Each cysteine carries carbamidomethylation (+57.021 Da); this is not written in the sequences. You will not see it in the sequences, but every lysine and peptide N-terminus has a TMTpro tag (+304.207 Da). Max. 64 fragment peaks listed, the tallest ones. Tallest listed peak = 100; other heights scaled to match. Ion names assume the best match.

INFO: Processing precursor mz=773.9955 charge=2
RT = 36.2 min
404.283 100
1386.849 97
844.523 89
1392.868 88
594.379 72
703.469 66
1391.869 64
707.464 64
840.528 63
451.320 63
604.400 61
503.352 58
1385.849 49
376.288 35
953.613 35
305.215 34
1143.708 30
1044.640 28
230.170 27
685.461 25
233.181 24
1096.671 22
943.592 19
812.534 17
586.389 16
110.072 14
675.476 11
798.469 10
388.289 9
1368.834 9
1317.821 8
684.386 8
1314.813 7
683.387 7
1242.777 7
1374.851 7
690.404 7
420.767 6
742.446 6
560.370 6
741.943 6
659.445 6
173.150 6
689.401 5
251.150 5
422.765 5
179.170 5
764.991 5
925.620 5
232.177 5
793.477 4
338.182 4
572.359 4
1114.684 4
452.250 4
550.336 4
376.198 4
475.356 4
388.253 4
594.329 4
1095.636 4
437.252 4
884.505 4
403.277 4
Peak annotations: immonium H at 110.072, internal HL at 251.150, intact tag at 305.215, internal TVH at 338.182, a1 at 376.288, b1 at 404.283, b5 2+ at 420.767, y4 2+ at 422.765, internal VTVH at 437.252, y1 at 451.320, a2 at 475.356, b2 at 503.352, y7 2+ at 572.359, b3-H2O at 586.389, y2 at 594.379, b3 at 604.400, a4 at 675.476, b4-H2O at 685.461, b4 at 703.469, y3 at 707.464, p-H2O 2+ at 764.991, a5 at 812.534, b5 at 840.528, y4 at 844.523, a6 at 925.620, y5 at 943.592, b6 at 953.613, y6 at 1044.640, b7 at 1096.671, y7 at 1143.708
Potential peptides:
1) VVTVHLE[+14.0157]K (strong)
Mods: methylation on E7; Molecular formula: C59[13C]14H125N13[15N]4O18; Mass error: +1.6 ppm; Intensity explained: 65%; Backbone bonds with an ion: 7 of 7; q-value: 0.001; Source protein: Nuclear migration protein nudC (NUDC, Q9Y266); Taxon: Homo sapiens; Order taken from the database: none

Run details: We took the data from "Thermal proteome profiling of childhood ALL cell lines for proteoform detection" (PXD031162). In terms of species, the sample is from Homo sapiens. The peptides result from digestion with trypsin. Instrument = Q Exactive HF; fragmentation = HCD.